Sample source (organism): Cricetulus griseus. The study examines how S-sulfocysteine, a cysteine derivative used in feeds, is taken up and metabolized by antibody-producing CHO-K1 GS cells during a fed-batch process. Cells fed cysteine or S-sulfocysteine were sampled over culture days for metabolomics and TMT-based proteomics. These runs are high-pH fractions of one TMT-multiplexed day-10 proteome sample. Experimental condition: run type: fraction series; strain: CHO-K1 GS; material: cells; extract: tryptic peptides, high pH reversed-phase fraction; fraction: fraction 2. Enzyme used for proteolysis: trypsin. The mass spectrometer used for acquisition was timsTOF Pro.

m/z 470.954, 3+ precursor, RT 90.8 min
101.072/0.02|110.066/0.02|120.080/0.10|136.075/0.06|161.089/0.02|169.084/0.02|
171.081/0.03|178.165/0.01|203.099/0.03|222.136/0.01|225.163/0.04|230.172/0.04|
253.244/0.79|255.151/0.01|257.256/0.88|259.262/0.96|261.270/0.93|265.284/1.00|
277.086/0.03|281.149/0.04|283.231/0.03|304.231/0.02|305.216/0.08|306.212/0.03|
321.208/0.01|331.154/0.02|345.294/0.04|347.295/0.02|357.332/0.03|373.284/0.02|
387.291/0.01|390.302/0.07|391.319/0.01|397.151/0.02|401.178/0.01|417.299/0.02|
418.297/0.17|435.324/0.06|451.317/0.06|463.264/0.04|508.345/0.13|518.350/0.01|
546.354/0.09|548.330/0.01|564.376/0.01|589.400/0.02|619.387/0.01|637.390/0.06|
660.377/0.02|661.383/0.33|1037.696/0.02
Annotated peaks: 661.383 -> b3, 418.297 -> b1, 508.345 -> y2, 546.354 -> b2, 305.216 -> tag ion, 390.302 -> a1, 637.390 -> y3, 451.317 -> y1, 101.072 -> immonium Q
Best hit: (tmtpro)-LQDIEGK(tmtpro) (confidence 0.90)
Chemical formula: C50[13C]14H109N11[15N]4O19
Intensity explained: 16%
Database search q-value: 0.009
Source protein: Cytochrome P450 20A1 isoform X3 (LOC100768685, A0A9J7F765)
Residues: 354-360
Observed mass: 1409.840 Da
Order not fixed by the main ion series: none